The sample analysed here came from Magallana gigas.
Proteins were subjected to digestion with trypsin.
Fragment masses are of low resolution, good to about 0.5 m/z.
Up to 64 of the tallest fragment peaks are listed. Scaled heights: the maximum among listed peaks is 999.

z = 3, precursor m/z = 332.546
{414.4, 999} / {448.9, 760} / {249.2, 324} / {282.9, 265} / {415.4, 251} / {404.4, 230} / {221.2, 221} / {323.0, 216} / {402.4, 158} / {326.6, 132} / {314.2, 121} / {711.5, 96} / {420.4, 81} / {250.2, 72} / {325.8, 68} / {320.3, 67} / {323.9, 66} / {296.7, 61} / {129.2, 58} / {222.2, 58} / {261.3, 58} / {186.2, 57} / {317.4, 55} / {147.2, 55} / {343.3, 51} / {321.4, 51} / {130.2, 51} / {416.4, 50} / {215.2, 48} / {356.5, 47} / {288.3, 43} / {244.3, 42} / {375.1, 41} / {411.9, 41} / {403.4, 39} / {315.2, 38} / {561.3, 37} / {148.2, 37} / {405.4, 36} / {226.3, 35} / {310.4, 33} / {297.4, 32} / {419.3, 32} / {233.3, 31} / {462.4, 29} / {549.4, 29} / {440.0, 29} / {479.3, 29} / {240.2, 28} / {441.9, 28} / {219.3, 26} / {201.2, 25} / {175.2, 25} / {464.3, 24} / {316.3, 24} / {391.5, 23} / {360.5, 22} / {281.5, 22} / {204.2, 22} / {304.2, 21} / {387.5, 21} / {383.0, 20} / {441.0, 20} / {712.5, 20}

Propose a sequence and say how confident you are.
VGKPPISLGK (firm, 99%)

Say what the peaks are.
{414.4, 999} [unassigned] / {448.9, 760} [y9^2] / {249.2, 324} [unassigned] / {282.9, 265} [unassigned] / {415.4, 251} [unassigned] / {404.4, 230} [y4] / {221.2, 221} [unassigned] / {323.0, 216} [unassigned] / {402.4, 158} [unassigned] / {326.6, 132} [prec-18^3] / {314.2, 121} [unassigned] / {711.5, 96} [y7] / {420.4, 81} [y8^2] / {250.2, 72} [unassigned] / {325.8, 68} [unassigned] / {320.3, 67} [unassigned] / {323.9, 66} [unassigned] / {296.7, 61} [unassigned] / {129.2, 58} [unassigned] / {222.2, 58} [unassigned] / {261.3, 58} [unassigned] / {186.2, 57} [unassigned] / {317.4, 55} [y3] / {147.2, 55} [y1] / {343.3, 51} [unassigned] / {321.4, 51} [unassigned] / {130.2, 51} [unassigned] / {416.4, 50} [unassigned] / {215.2, 48} [unassigned] / {356.5, 47} [unassigned] / {288.3, 43} [unassigned] / {244.3, 42} [unassigned] / {375.1, 41} [unassigned] / {411.9, 41} [unassigned] / {403.4, 39} [unassigned] / {315.2, 38} [unassigned] / {561.3, 37} [unassigned] / {148.2, 37} [unassigned] / {405.4, 36} [y4 13C] / {226.3, 35} [unassigned] / {310.4, 33} [unassigned] / {297.4, 32} [unassigned] / {419.3, 32} [unassigned] / {233.3, 31} [unassigned] / {462.4, 29} [unassigned] / {549.4, 29} [unassigned] / {440.0, 29} [unassigned] / {479.3, 29} [unassigned] / {240.2, 28} [unassigned] / {441.9, 28} [unassigned] / {219.3, 26} [unassigned] / {201.2, 25} [unassigned] / {175.2, 25} [unassigned] / {464.3, 24} [unassigned] / {316.3, 24} [unassigned] / {391.5, 23} [unassigned] / {360.5, 22} [unassigned] / {281.5, 22} [unassigned] / {204.2, 22} [y2] / {304.2, 21} [unassigned] / {387.5, 21} [unassigned] / {383.0, 20} [unassigned] / {441.0, 20} [unassigned] / {712.5, 20} [y7 13C]

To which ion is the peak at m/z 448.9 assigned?
m/z 448.9 is identified as y9^2, representing the last 9 residues (GKPPISLGK), charge 2+.

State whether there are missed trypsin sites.
None.